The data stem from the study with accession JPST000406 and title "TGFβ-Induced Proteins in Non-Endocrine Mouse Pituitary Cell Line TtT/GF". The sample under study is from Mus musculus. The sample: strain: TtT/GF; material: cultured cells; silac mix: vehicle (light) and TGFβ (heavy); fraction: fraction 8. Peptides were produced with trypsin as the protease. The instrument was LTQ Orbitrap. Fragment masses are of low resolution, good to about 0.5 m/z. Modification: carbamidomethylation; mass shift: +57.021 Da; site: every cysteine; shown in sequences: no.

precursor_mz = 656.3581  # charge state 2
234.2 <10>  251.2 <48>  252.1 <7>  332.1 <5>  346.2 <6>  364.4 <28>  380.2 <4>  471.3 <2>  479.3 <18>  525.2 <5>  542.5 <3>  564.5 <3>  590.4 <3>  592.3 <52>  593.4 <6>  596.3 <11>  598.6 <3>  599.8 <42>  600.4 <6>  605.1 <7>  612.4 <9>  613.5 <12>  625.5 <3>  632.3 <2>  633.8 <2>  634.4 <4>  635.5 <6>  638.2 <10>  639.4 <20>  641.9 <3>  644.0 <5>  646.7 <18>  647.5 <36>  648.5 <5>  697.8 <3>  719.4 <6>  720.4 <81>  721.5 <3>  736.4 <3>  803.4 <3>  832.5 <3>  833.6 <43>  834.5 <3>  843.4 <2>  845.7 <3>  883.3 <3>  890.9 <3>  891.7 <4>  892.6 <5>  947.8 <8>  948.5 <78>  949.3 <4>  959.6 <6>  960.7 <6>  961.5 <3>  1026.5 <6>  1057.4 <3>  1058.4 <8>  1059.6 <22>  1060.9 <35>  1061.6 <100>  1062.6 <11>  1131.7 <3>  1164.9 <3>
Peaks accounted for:
234.2 → y2-H2O+
251.2 → b2+
346.2 → b3-H2O+
364.4 → b3+
380.2 → y3+
479.3 → b4+
592.3 → b5+
593.4 → b5+ isotope
599.8 → y10++
647.5 → p-H2O++
720.4 → y6+
721.5 → y6+ isotope
803.4 → b7+
833.6 → y7+
834.5 → y7+ isotope
948.5 → y8+
1061.6 → y9+
1062.6 → y9+ isotope
1131.7 → b10+
Possible sequences:
1. IHIDLPNEQAR[+6.0201] | 0.99
Mods: a heavy SILAC label on R11
Monoisotopic mass: 1310.7038 Da
Mass error: -1.7 ppm
Backbone bonds with an ion: 8 of 10
Source protein: 26S proteasome regulatory subunit 10B (Psmc6, P62334)
Protein's organism: Mus musculus
Observed mass: 1310.702 Da
Order taken from the database: P6-N7, Q9-A10